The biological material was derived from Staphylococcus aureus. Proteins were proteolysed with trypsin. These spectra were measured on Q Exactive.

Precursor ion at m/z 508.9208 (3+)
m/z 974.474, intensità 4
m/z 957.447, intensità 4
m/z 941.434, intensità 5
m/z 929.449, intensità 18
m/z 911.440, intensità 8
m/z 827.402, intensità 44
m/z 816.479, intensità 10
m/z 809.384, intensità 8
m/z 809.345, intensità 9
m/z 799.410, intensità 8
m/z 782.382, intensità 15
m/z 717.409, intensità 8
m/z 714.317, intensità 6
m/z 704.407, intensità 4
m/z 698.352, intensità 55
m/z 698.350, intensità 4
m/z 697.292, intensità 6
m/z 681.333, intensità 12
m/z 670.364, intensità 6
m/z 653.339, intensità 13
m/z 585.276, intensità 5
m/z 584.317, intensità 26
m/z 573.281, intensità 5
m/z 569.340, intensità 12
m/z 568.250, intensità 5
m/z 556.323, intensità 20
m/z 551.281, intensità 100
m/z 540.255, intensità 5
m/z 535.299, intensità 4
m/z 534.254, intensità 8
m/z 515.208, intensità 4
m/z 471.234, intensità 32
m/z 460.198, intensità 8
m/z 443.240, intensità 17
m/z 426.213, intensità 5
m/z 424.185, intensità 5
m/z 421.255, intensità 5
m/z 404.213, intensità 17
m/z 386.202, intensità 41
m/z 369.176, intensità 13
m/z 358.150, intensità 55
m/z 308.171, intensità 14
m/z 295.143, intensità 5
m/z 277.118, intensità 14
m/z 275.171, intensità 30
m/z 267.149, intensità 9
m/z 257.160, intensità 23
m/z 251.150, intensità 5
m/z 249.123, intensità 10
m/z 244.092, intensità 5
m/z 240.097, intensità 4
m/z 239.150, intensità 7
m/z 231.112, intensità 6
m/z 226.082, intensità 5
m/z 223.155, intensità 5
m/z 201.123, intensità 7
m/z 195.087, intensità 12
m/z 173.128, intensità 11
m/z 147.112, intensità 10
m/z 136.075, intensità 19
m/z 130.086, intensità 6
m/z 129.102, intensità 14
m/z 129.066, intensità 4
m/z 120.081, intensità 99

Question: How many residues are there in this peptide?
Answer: 12 amino acid residues.

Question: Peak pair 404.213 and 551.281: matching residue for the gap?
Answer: Observed difference: 147.068. Matching residue: phenylalanine (F). Residue mass: 147.068.

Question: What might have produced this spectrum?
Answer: YGHILNEFFEQK (secure, 99%)

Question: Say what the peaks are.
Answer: 551.281 [y4]; 120.081 [imm F]; 358.150 [b3]; 827.402 [b7]; 386.202 [y3-H2O]; 471.234 [b4]; 275.171 [y2]; 584.317 [b5]; 257.160 [y2-H2O]; 556.323 [a5]; 136.075 [imm Y]; 404.213 [y3]; 443.240 [a4]; 308.171 [internal GHI]; 129.102 [y1-H2O]; 277.118 [internal EF]; 195.087 [internal GH]; 249.123 [internal EF-CO]; 147.112 [y1]; 267.149 [internal FF-CO]; 534.254 [y4-NH3]; 799.410 [a7]; 809.384 [b7-H2O]; 130.086 [y1-NH3]; 424.185 [internal EFF]; 251.150 [internal HI]; 223.155 [internal HI-CO]; 295.143 [internal FF]; 941.434 [y7]; 421.255 [internal GHIL]; 244.092 [internal NE]; 226.082 [internal NE-H2O]; 957.447 [b8-NH3]; 974.474 [b8]

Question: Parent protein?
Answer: Lysine--tRNA ligase (lysS, Q53638), residues 359 to 370; number of other genes with the same peptide: 2.